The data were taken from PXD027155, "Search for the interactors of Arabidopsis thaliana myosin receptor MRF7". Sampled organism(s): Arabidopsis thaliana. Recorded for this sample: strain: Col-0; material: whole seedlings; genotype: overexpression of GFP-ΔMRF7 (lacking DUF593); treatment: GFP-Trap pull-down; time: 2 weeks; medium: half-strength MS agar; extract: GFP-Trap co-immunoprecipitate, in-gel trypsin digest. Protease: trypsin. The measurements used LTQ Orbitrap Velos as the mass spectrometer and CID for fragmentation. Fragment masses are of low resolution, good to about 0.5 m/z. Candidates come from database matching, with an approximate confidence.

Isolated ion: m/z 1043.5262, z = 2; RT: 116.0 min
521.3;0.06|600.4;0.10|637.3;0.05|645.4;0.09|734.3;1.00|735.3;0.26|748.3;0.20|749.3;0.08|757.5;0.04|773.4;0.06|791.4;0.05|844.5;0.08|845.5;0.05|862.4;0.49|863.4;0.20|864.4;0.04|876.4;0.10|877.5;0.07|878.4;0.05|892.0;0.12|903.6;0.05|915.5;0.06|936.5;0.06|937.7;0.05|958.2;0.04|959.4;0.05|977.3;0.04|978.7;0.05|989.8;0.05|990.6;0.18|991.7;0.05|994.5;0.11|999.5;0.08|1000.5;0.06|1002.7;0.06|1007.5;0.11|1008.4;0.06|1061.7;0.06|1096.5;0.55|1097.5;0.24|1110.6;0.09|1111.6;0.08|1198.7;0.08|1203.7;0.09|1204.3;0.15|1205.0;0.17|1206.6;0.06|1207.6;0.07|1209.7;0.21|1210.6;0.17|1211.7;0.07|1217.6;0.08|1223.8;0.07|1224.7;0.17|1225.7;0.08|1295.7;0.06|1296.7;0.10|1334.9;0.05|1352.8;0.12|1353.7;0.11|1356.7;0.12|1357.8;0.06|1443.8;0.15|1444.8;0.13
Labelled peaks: [(637.3, "y6+"), (734.3, "y7+"), (862.4, "y8+"), (1096.5, "y10+"), (1209.7, "y11+"), (1356.7, "y12+"), (1443.8, "y13+"), (877.5, "b7+"), (990.6, "b8+"), (1061.7, "b9+"), (1224.7, "b10+"), (1352.8, "b11+"), (844.5, "y8-H2O+"), (1007.5, "y9-H2O+"), (1206.6, "b10-H2O+"), (1207.6, "b10-NH3+"), (1334.9, "b11-H2O+"), (735.3, "y7+ M+1"), (863.4, "y8+ M+1"), (878.4, "b7+ M+1"), (991.7, "b8+ M+1"), (1097.5, "y10+ M+1"), (1210.6, "y11+ M+1"), (1225.7, "b10+ M+1"), (1353.7, "b11+ M+1"), (1357.8, "y12+ M+1"), (1444.8, "y13+ M+1")]
Leading candidate: QVQC[+71.0371]ISFIAYKPPSFTDA
Assignment confidence: 0.35
Also possible: something else (0.65)
Neutral mass: 2085.038 Da